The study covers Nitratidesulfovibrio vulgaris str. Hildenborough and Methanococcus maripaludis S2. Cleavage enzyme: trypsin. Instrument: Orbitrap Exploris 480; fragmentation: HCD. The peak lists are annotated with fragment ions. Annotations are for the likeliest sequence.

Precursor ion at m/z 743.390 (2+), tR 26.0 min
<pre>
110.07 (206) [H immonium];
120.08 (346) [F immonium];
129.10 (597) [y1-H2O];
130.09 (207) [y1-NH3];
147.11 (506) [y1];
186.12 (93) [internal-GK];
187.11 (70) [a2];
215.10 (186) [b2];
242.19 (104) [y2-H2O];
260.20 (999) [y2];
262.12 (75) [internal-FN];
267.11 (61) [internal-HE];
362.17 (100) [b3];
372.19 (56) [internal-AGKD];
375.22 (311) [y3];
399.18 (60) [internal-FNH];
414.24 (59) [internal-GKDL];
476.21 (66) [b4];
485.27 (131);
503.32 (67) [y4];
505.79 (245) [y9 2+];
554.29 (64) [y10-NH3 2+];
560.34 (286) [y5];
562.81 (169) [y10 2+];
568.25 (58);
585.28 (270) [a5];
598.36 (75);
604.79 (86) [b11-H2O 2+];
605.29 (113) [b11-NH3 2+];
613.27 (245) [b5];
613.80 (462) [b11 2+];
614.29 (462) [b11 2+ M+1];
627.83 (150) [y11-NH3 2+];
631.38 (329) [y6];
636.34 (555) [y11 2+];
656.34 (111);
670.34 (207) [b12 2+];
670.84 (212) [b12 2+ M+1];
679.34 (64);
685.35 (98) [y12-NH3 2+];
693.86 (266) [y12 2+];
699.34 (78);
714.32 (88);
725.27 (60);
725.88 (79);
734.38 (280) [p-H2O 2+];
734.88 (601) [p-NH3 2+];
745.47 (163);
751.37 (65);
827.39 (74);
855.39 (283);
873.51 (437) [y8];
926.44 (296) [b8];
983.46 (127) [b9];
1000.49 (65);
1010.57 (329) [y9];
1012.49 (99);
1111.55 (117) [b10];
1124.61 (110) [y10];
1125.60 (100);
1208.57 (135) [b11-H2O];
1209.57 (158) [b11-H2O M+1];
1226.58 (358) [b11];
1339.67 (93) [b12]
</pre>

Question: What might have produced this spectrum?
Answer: {"VDFNHELAGKDLK": "99%"}

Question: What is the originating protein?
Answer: peptidylprolyl isomerase (slyD, Q6LZQ2, Methanococcus maripaludis), residues 127 to 139.

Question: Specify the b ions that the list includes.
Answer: b2, b3, b4, b5, b8, b9, b10, b11 and b12.

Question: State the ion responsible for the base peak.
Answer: The peak at m/z 260.20 is y2: the last 2 residues (LK), charge 1+.

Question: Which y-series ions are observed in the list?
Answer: y1, y2, y3, y4, y5, y6, y8, y9, y10, y11 and y12.